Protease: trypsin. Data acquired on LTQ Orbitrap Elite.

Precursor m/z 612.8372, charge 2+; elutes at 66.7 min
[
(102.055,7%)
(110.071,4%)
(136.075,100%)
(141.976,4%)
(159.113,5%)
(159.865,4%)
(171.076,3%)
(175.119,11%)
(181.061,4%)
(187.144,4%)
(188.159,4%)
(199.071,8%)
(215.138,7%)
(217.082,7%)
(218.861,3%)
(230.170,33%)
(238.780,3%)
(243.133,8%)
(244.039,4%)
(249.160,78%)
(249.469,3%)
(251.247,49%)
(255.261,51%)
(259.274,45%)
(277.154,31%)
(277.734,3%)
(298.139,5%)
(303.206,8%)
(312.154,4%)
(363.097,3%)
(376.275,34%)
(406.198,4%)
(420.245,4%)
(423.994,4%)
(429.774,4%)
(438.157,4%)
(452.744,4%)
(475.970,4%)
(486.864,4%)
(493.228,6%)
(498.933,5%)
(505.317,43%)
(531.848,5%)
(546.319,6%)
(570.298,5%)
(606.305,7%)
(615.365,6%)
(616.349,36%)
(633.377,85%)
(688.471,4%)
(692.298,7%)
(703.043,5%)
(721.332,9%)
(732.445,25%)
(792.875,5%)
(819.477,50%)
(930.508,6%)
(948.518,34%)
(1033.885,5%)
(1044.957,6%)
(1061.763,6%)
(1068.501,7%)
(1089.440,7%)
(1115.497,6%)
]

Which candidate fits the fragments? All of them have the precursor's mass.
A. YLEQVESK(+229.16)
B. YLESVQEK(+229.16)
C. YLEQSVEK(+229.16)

Choice B (YLESVQEK(+229.16)). Match counts for b and y ions: 5 for A, 9 for B and 6 for C.

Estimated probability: 99%
Peak identities:
m/z 102.06: E immonium
m/z 136.08: Y immonium
m/z 199.07: int(ES-H2O)
m/z 215.14: int(LE-CO)
m/z 217.08: int(ES)
m/z 230.17: cleaved tag
m/z 243.13: int(LE)
m/z 249.16: a2
m/z 277.15: b2
m/z 376.28: y1
m/z 406.20: b3
m/z 493.23: b4
m/z 505.32: y2
m/z 615.37: y3-H2O
m/z 616.35: y3-NH3
m/z 633.38: y3
m/z 732.45: y4
m/z 819.48: y5
m/z 930.51: y6-H2O
m/z 948.52: y6